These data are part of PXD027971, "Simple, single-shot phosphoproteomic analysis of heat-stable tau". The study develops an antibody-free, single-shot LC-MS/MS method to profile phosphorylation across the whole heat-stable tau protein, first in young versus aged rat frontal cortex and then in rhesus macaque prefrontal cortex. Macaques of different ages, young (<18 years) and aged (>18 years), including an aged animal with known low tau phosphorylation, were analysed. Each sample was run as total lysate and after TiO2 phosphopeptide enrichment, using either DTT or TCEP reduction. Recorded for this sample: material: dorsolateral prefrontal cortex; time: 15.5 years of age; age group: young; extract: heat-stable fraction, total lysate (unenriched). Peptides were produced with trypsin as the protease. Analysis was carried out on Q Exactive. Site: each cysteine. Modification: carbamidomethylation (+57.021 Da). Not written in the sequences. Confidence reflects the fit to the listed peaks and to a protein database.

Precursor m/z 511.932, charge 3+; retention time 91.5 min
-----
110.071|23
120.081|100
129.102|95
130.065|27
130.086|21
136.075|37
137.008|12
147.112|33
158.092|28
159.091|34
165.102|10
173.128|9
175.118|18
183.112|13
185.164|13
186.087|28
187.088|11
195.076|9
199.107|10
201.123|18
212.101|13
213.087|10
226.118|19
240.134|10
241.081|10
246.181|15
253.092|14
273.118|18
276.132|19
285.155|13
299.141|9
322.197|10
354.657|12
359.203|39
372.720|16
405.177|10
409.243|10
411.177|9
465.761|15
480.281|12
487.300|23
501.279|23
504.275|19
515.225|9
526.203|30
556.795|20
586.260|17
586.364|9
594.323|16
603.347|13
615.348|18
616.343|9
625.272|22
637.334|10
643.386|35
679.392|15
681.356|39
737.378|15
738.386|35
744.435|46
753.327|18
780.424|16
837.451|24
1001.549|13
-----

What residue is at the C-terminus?
That is arginine (R).

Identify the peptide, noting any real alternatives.
QEFQAWTGVKPSR, probability 99%

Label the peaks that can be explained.
120.081  immonium F
158.092  y1-NH3
159.091  immonium W
175.118  y1
241.081  b2-NH3
322.197  y6++
359.203  y3
372.720  y7++
405.177  b3
465.761  y8++
487.300  y4
501.279  y9++
515.225  b4-H2O
556.795  y10-NH3++
586.260  b5-H2O
586.364  y5
643.386  y6
744.435  y7
1001.549  y9

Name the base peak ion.
Identity of m/z 120.081: immonium F - the immonium ion of phenylalanine.

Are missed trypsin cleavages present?
No missed sites.